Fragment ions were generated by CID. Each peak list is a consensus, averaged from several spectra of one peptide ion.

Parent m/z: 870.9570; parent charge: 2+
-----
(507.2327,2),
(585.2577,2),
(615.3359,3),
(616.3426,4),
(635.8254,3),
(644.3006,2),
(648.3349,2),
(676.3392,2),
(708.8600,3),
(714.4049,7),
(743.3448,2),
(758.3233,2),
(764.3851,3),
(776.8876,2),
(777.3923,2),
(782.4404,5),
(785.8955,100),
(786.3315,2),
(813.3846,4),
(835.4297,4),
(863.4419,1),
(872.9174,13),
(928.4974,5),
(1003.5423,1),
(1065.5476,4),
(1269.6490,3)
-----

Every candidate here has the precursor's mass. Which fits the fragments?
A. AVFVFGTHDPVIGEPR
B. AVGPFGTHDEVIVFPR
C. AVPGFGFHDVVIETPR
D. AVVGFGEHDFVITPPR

AVPGFGFHDVVIETPR, option C.

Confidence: high
Marked peaks: y5 at 615.3359, a7 at 648.3349, b7 at 676.3392, y12(2+) at 708.8600, y6 at 714.4049, y14-H2O(2+) at 776.8876, y14-NH3(2+) at 777.3923, y14(2+) at 785.8955, b8 at 813.3846, y15(2+) at 835.4297, y8 at 928.4974, y9 at 1065.5476, y11 at 1269.6490